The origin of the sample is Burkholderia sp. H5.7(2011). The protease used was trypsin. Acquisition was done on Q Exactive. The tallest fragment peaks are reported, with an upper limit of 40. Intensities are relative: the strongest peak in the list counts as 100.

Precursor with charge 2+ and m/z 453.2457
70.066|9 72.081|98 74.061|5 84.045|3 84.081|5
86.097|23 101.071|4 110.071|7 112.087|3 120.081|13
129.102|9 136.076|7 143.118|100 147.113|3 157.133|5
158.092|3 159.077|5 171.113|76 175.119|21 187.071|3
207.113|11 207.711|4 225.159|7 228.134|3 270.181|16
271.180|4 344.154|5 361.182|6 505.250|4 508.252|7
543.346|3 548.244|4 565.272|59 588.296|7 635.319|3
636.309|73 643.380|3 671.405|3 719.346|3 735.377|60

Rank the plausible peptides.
{"AVVAGFGER": 0.99}

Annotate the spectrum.
72.081 imm. V
84.045 imm. E-H2O
112.087 imm. R-NH3
120.081 imm. F
143.118 a2
158.092 y1-NH3
159.077 internal-GE-CO
171.113 b2
175.119 y1
187.071 internal-GE
228.134 internal-VAG
270.181 b3
344.154 y3-NH3
361.182 y3
508.252 y4
548.244 y5-NH3
565.272 y5
636.309 y6
735.377 y7

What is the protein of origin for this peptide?
DUF2863 family protein (DM43_5029, A0AA89CFL1, Burkholderia cepacia), residues 288 to 296 (other genes whose proteins hold it: 19).

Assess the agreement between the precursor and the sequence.
The theoretical m/z is 453.2456, which gives an error of +0.2 ppm.